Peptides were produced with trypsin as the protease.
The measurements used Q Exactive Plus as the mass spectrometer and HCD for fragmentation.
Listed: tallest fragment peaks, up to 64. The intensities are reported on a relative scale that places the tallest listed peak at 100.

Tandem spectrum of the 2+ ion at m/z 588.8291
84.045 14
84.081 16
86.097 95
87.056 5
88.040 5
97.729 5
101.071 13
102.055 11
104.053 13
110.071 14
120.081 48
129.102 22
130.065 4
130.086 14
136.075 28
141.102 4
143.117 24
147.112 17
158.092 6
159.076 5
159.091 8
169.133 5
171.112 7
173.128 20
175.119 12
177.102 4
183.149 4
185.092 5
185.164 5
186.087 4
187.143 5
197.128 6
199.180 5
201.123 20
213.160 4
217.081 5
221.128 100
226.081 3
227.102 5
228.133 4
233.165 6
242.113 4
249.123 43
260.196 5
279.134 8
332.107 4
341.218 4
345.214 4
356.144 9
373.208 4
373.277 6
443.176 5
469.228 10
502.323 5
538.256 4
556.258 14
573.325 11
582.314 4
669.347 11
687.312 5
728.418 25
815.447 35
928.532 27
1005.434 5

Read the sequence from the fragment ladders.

Converting the precursor at m/z 588.8291 (2+) to neutral mass gives 1175.644 Da.

y-ion series, C-terminus onward, starting at 19.018 (water plus a proton):
y1 147.112: +128.094 = K
y2 260.196: +113.084 = L/I
y3 373.277: +113.081 = L/I
y4 502.323: +129.046 = E
y6 728.418: +226.095 = a gap, perhaps E + P
y7 815.447: +87.029 = S
y8 928.532: +113.085 = L/I
From the last y ion to the intact peptide (MH+): 248.12 = a gap, perhaps F + T

So far the sequence reads <248.12>LS<226.095>ELLK, with masses in place of the unread parts. L = Leu or Ile.

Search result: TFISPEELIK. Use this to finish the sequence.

The gap of 248.12 is TF, calculated 248.116.
The gap of 226.095 is PE, calculated 226.095.
The whole peptide comes to 1175.644 Da, against 1175.644 measured.

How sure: almost certain, 99%
Interpreted peaks: 84.045 is imm(E-H2O); 84.081 is imm(K-NH3); 86.097 is imm(L/I); 102.055 is imm(E); 120.081 is imm(F); 129.102 is y1-H2O+; 130.086 is y1-NH3+; 147.112 is y1+; 173.128 is int IS-CO; 185.092 is int SP; 201.123 is int IS; 221.128 is a2+; 227.102 is int PE; 249.123 is b2+; 260.196 is y2+; 356.144 is int PEE; 373.277 is y3+; 443.176 is int SPEE; 469.228 is int PEEL; 502.323 is y4+; 582.314 is int PEELI; 728.418 is y6+; 815.447 is y7+; 928.532 is y8+